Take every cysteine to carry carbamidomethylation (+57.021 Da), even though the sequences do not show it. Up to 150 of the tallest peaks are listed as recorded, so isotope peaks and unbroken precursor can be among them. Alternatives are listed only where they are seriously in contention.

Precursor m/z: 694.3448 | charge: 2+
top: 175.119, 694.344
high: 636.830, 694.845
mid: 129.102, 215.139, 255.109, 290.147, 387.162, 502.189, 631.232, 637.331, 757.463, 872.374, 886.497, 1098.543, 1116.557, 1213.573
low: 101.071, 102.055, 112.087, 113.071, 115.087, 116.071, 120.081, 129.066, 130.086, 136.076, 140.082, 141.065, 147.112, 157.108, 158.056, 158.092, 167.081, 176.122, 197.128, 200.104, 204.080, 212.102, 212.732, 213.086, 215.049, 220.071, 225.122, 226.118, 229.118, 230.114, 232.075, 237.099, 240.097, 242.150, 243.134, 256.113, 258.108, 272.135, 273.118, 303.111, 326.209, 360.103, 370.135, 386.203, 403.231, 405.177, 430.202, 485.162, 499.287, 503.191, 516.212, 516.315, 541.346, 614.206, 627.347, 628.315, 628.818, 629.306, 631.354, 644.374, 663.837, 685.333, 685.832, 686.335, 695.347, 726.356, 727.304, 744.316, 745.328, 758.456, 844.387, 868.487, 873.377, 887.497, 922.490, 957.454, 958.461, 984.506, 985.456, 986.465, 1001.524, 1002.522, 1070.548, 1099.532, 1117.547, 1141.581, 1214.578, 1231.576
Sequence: DRDDELQILDR (firm, 99%)
Modifications: none
Error: +0.8 ppm
Intensity explained: 82%
Bonds covered: 10 of 10
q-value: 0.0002
Precursor neutral mass: 1386.675 Da
Fragment matches:
101.07  imm. Q
102.06  imm. E
112.09  imm. R-NH3
157.11  y1-H2O
158.09  y1-NH3
175.12  y1
176.12  y1 iso1
215.14  EL-CO internal
225.12  EL-H2O internal
229.12  LD internal
242.15  LQ internal
243.13  EL internal
255.11  b2-NH3
256.11  b2-NH3 iso1
272.14  b2
273.12  y2-NH3
290.15  y2
360.10  DDE internal
370.14  b3-NH3
386.20  y3-NH3
387.16  b3
403.23  y3
485.16  b4-NH3
499.29  y4-NH3
502.19  b4
503.19  b4 iso1
516.32  y4
614.21  b5-NH3
627.35  y5-NH3
628.32  y10-NH3^2
628.82  y10-NH3^2 iso1
631.23  b5
636.83  y10^2
637.33  y10^2 iso1
644.37  y5
685.33  precursor-H2O^2
685.83  precursor-NH3^2
686.34  precursor-NH3^2 iso1
694.34  precursor^2
694.85  precursor^2 iso1
695.35  precursor^2 iso2
744.32  b6
757.46  y6
868.49  y7-H2O
872.37  b7
873.38  b7 iso1
886.50  y7
887.50  y7 iso1
984.51  y8-NH3
985.46  b8
986.47  b8 iso1
1001.52  y8
1002.52  y8 iso1
1070.55  a9
1098.54  b9
1099.53  y9-NH3
1116.56  y9
1213.57  b10
1214.58  b10 iso1

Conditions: Source species: Hyphomicrobium sp. MC8b. The sample: strain: MC8b; material: cells; medium: mineral minimal medium; time: exponential phase; genome: PRJEB40967. Protease: trypsin. The mass spectrometer used for acquisition was Q Exactive HF.